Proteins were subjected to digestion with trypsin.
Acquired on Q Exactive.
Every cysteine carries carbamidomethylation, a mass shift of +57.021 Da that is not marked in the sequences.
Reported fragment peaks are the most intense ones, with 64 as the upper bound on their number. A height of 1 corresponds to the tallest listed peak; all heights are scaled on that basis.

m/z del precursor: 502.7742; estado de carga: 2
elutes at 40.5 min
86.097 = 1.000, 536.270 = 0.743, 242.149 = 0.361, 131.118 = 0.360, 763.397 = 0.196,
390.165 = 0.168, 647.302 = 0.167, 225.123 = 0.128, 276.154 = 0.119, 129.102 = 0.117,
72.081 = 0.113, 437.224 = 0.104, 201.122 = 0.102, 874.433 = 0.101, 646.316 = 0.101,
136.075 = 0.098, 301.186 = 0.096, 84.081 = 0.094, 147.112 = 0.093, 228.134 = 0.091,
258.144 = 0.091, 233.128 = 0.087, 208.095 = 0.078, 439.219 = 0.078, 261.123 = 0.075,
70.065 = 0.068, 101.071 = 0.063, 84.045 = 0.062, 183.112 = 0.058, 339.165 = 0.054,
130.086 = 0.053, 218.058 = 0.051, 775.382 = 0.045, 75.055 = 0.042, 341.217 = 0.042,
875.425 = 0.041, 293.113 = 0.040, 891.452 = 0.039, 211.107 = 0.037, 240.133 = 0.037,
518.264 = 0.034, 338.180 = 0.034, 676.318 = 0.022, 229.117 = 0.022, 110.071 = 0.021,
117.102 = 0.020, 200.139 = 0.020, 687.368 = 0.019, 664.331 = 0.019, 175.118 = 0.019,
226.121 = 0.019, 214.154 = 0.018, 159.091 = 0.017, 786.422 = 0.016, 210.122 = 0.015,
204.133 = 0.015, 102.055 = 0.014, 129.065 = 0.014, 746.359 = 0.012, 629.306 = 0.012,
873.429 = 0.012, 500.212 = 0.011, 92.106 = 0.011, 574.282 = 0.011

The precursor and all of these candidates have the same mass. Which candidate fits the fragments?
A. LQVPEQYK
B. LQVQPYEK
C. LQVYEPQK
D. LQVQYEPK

(B)
Series b and y, matched ions: 6 for A, 9 for B, 6 for C and 7 for D.

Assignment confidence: secure, 99%
Ion assignments: imm(P) 70.07 | imm(V) 72.08 | imm(E-H2O) 84.05 | imm(K-NH3) 84.08 | imm(L/I) 86.10 | imm(Q) 101.07 | imm(E) 102.06 | y1-H2O 129.10 | y1-NH3 130.09 | imm(Y) 136.08 | y1 147.11 | internal-QV-CO 200.14 | a2 214.15 | b2-NH3 225.12 | internal-QV 228.13 | internal-PY-CO 233.13 | b2 242.15 | y2-H2O 258.14 | internal-PY 261.12 | y2 276.15 | internal-YE 293.11 | b3 341.22 | internal-PYE 390.17 | y7-H2O²⁺ 437.22 | y3 439.22 | y4-H2O 518.26 | y4 536.27 | y5-H2O 646.32 | y5-NH3 647.30 | y5 664.33 | y6 763.40 | y7-NH3 874.43 | y7 891.45